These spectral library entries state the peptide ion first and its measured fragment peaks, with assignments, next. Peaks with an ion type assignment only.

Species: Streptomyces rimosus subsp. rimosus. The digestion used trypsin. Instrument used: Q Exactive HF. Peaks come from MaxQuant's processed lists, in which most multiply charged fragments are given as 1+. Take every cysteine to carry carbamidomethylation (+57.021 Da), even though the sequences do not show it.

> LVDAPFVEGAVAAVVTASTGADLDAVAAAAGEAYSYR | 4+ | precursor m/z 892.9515
845.379 <1.000> (y7)
1129.528 <0.731> (y11)
916.417 <0.568> (y8)
1240.659 <0.542> (b13)
987.455 <0.447> (y9)
1058.495 <0.430> (y10)
1169.623 <0.332> (b12)
1098.586 <0.267> (b11)
328.187 <0.241> (b3)
1228.605 <0.226> (y12)
1299.646 <0.212> (y13)
659.311 <0.197> (y5)
999.516 <0.192> (b10)
399.225 <0.166> (b4)
588.283 <0.156> (y4)
425.216 <0.108> (y3)
788.362 <0.095> (y6)
371.231 <0.087> (a4)
300.155 <0.079> (int ADL)
ID confidence: very high